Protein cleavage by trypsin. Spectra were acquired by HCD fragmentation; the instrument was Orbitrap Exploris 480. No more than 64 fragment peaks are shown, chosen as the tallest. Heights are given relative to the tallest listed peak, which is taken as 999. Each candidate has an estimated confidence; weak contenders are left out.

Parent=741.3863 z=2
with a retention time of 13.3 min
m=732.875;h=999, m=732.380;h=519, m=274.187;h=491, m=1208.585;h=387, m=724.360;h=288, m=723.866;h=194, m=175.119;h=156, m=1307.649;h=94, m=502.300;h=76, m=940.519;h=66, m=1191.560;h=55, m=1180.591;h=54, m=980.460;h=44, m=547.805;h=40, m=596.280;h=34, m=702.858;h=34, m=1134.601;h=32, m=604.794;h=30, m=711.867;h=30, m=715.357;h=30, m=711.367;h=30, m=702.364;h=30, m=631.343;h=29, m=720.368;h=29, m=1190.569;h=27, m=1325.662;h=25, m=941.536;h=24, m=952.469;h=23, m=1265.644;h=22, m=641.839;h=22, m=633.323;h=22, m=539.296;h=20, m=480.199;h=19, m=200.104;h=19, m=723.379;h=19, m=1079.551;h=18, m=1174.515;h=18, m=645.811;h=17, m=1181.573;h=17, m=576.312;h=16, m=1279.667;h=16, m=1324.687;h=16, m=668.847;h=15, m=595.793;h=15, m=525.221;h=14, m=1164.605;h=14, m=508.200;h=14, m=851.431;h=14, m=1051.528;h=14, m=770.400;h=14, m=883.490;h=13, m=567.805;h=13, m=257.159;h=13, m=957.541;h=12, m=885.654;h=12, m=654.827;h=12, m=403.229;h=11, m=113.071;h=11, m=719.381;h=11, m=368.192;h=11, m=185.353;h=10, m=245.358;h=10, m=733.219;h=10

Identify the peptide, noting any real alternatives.
- QAMGHGLREVEVR (prob. 99%)

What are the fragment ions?
y1 175.119
y2 274.187
y3 403.229
y4 502.300
y5 631.343
y8 957.541
y9 2+ 547.805
y10 2+ 576.312
y11 2+ 641.839
b2 200.104
b5 525.221
b8 851.431
b9 980.460
b10 1079.551
b11 1208.585
b11 2+ 604.794
b12 1307.649
y2-NH3 257.159
y7-NH3 883.490
y8-NH3 940.519
y9-NH3 2+ 539.296
y10-NH3 1134.601
y10-NH3 2+ 567.805
y11-NH3 1265.644
y11-NH3 2+ 633.323
y12-NH3 2+ 668.847
b5-NH3 508.200
b11-H2O 1190.569
b11-NH3 1191.560
b11-H2O 2+ 595.793
b11-NH3 2+ 596.280
b12-NH3 2+ 645.811
a11 1180.591
precursor-H2O 2+ 732.380
precursor-NH3 2+ 732.875

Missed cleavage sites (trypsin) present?
The count is 1, after R8.

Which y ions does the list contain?
y1, y2, y3, y4, y5, y8, y9, y10 and y11.

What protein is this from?
Small ribosomal subunit protein uS11 (rpsK, B2UNG4), residues 127 to 139.

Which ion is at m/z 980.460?
Ion: b9. m/z: 980.460. Corresponds to the first 9 residues (QAMGHGLRE), charge 1+.